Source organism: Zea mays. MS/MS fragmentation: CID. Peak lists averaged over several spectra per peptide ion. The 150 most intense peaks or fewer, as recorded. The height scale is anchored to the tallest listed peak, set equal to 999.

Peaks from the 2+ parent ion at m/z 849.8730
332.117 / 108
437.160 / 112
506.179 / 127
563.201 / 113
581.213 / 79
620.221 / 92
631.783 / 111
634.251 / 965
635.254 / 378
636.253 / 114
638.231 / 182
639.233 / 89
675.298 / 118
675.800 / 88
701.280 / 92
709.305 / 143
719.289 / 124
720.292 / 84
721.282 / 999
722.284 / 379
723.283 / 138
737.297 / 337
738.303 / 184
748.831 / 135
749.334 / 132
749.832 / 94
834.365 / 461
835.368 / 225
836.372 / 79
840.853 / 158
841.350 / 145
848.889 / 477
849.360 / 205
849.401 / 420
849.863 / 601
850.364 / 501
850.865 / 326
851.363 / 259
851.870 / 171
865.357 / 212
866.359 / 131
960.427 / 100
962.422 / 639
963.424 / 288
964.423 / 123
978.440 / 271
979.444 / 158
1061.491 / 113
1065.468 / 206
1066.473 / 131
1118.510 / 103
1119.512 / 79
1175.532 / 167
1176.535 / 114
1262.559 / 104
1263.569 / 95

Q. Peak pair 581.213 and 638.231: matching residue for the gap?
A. Peak-to-peak difference 57.018; matches glycine (G), residue mass 57.021.

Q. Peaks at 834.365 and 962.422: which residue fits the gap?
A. The separation is 128.057, consistent with glutamine (Q) at residue mass 128.059.

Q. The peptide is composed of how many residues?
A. Residue count: 16.

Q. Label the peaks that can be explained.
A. {"634.251": "y5", "721.282": "y6 +S", "834.365": "y7 +L", "962.422": "y8 +Q", "1061.491": "y9 +V", "1118.510": "y10 +G", "1175.532": "y11 +G", "1262.559": "y12 +S", "631.783": "y12^2", "675.298": "y13^2 +S", "748.831": "y14^2 +F", "437.160": "b4", "581.213": "b6 +SG", "638.231": "b7 +G", "737.297": "b8 +V", "865.357": "b9 +Q", "978.440": "b10 +L", "1065.468": "b11 +S", "332.117": "b3-H2O", "506.179": "b5-H2O", "563.201": "b6-H2O", "620.221": "b7-H2O", "719.289": "b8-H2O", "960.427": "b10-H2O", "709.305": "a8", "840.853": "precursor-H2O^2", "849.863": "precursor^2", "635.254": "y5 13C", "636.253": "y5 13C2", "639.233": "b7 13C", "675.800": "y13^2 13C", "720.292": "b8-H2O 13C", "722.284": "y6 13C", "723.283": "y6 13C2", "738.303": "b8 13C", "749.334": "y14^2 13C", "749.832": "y14^2 13C2", "835.368": "y7 13C", "836.372": "y7 13C2", "841.350": "precursor-H2O^2 13C", "850.364": "precursor^2 13C", "850.865": "precursor^2 13C2", "851.363": "precursor^2 13C3", "866.359": "b9 13C", "963.424": "y8 13C", "964.423": "y8 13C2", "979.444": "b10 13C", "1066.473": "b11 13C", "1119.512": "y10 13C", "1176.535": "y11 13C", "1263.569": "y12 13C"}

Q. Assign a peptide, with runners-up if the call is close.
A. DSFSSGGVQLSPC[Carbamidomethyl]DSR
Probability correct: 99%
Alternative assignments: none

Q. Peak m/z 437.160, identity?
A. m/z 437.160 is due to b4, that is, the first 4 residues (DSFS), charge 1+.

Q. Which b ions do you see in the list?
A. b4, b6, b7, b8, b9, b10 and b11.

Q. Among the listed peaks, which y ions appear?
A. y5, y6, y7, y8, y9, y10, y11, y12, y13 and y14.

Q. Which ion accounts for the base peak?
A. Ion y6 is the peak at m/z 721.282: the last 6 residues (SPCDSR), charge 1+.